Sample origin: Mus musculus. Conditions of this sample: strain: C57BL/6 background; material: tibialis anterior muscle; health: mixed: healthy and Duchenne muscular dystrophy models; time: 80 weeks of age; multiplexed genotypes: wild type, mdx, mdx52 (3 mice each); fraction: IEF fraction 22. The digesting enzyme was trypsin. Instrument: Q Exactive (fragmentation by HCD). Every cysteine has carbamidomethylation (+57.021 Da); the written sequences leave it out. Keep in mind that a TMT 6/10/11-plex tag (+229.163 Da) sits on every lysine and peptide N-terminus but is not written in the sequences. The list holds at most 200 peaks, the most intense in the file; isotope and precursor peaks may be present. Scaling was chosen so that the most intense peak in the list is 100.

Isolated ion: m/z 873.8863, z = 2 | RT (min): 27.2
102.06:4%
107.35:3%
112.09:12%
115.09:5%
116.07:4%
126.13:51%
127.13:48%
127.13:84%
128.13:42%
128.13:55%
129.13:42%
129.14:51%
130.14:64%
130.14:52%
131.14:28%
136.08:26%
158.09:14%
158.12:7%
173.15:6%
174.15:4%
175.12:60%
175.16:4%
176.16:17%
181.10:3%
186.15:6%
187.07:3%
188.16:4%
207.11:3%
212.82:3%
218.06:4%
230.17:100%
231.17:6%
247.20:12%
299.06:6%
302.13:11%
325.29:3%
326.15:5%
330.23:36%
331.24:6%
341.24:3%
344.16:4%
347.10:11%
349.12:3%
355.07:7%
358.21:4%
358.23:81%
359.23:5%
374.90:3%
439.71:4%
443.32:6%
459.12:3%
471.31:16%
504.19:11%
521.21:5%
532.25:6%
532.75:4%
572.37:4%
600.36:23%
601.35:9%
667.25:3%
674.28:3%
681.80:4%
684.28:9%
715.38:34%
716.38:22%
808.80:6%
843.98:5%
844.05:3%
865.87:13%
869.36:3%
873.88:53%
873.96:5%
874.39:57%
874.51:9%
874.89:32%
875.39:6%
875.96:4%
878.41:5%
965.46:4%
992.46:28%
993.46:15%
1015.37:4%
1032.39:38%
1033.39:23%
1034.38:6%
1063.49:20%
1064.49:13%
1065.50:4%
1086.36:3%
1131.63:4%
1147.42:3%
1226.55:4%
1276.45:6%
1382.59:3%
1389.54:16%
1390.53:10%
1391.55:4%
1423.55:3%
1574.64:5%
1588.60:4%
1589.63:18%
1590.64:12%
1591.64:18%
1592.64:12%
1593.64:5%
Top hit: QLEDM[Dioxidation]NAYCGER [very likely, 90%]
Mods: dioxidation on M5
Precursor mass error: +1.6 ppm
Cleavages seen: 9 of 11
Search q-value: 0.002
Source protein: Myosin-binding protein C, slow-type (Mybpc1, A0A571BEN1)
Protein positions: 334-345
Taxon: Mus musculus
Assignments: [(102.06, "immonium E"), (112.09, "immonium R-NH3"), (126.13, "reporter"), (127.13, "reporter"), (127.13, "reporter"), (128.13, "reporter"), (128.13, "reporter"), (129.13, "reporter"), (129.14, "reporter"), (130.14, "reporter"), (130.14, "reporter"), (131.14, "reporter"), (136.08, "immonium Y"), (158.09, "y1-NH3"), (175.12, "y1"), (187.07, "int(GE)"), (218.06, "int(CG)"), (230.17, "whole tag"), (231.17, "whole tag M+1"), (330.23, "a1"), (331.24, "a1 M+1"), (344.16, "y3-NH3"), (347.10, "int(CGE)"), (349.12, "int(M[Dioxidation]NA)"), (358.23, "b1"), (359.23, "b1 M+1"), (443.32, "a2"), (471.31, "b2"), (504.19, "y4-NH3"), (521.21, "y4"), (572.37, "a3"), (600.36, "b3"), (601.35, "b3 M+1"), (667.25, "y5-NH3"), (684.28, "y5"), (715.38, "b4"), (716.38, "b4 M+1"), (869.36, "y7"), (873.88, "prec++"), (874.39, "prec++ M+1"), (874.89, "prec++ M+2"), (875.39, "prec++ M+3"), (878.41, "b5"), (992.46, "b6"), (993.46, "b6 M+1"), (1015.37, "y8-NH3"), (1032.39, "y8"), (1033.39, "y8 M+1"), (1063.49, "b7"), (1064.49, "b7 M+1"), (1065.50, "b7 M+2"), (1147.42, "y9"), (1226.55, "b8"), (1276.45, "y10"), (1389.54, "y11"), (1390.53, "y11 M+1"), (1391.55, "y11 M+2")]